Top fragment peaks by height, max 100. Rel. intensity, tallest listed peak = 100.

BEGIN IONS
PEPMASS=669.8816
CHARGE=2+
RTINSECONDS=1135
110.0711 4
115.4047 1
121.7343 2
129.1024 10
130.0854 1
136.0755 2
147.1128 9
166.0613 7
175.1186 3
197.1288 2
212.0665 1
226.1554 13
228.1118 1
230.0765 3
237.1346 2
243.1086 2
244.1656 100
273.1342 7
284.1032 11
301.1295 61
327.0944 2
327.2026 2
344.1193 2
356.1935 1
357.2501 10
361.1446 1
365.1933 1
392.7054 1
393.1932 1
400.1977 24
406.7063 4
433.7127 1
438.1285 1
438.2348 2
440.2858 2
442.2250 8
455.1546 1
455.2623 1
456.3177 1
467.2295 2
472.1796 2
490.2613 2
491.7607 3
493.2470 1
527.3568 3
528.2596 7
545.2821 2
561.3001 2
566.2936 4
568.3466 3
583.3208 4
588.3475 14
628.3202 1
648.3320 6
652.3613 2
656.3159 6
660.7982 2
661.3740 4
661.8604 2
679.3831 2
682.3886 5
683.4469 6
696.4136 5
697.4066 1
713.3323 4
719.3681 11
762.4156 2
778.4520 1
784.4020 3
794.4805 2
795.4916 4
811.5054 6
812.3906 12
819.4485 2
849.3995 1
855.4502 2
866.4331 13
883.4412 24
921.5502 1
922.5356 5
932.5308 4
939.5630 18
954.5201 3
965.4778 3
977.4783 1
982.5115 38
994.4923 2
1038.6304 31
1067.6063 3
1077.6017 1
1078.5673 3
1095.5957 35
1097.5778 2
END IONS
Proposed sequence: YHVQQGVAVIPK
Confidence: 99%
Chemical formula: C62H99N17O16; Precursor error: +2.3 ppm; Share of listed intensity explained: 76%; Bond coverage: 11 of 11; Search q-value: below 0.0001
Peak identities:
147.11,y1
244.17,y2
357.25,y3
456.32,y4
527.36,y5
683.45,y7
811.51,y8
939.56,y9
1038.63,y10
588.35,y11++
301.13,b2
400.20,b3
528.26,b4
656.32,b5
713.33,b6
406.71,b7++
883.44,b8
442.23,b8++
982.51,b9
491.76,b9++
1095.60,b10
129.10,y1-H2O
130.09,y1-NH3
226.16,y2-H2O
794.48,y8-NH3
922.54,y9-NH3
433.71,b8-NH3++
965.48,b9-NH3
1078.57,b10-NH3
273.13,a2
628.32,a5
855.45,a8
954.52,a9
1067.61,a10
661.37,parent-NH3++
237.13,internal-HV
327.20,internal-GVAV
356.19,internal-VQQ
365.19,internal-HVQ
110.07,immonium H
136.08,immonium Y
Another precursor seems to contribute: DNNQFASASLDR (2+), giving y1 175.12, b2 230.08, b3 344.12, b4 472.18, y4 490.26, y5 561.30, y6 648.33, y7 719.37, y8 866.43, y9 994.49

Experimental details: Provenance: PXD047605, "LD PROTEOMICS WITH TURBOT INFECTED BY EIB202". The sample originates from Scophthalmus maximus. Experimental condition: material: liver lipid droplets; time: 48 hours post-injection; treatment: PBS injection (control). The protein sample was treated with trypsin for digestion. Acquired on Q Exactive HF with HCD.